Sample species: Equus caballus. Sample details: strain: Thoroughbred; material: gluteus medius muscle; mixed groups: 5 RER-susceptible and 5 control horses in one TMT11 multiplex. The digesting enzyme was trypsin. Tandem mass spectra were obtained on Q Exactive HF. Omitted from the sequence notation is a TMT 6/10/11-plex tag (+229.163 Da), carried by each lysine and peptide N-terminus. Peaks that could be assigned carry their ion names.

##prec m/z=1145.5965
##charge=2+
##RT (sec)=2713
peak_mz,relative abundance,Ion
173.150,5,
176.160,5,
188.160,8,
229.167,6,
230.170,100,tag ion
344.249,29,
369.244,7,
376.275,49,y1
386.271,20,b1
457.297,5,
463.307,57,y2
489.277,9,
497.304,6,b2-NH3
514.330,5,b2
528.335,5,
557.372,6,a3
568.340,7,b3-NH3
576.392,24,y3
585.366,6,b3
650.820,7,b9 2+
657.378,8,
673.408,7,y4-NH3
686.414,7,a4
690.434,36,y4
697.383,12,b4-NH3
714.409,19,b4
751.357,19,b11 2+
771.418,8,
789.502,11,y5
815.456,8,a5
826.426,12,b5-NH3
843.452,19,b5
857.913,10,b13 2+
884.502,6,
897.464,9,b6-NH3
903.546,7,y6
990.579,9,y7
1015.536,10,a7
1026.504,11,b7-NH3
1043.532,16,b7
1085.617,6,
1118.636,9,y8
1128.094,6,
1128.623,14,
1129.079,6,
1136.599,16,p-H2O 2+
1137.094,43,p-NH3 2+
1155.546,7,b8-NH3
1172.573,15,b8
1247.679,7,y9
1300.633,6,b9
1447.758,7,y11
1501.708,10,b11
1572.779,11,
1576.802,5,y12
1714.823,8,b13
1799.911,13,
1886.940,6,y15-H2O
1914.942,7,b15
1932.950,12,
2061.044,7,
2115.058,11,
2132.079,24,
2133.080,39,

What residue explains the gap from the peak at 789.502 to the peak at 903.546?
The distance between the peaks is 114.044, which fits the residue mass of asparagine (N), 114.043.

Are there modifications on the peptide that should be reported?
No.

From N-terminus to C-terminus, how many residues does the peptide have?
16 residues long.

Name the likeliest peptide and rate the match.
RQAEEAEEQSNVNLSK
Certainty: confident, 99%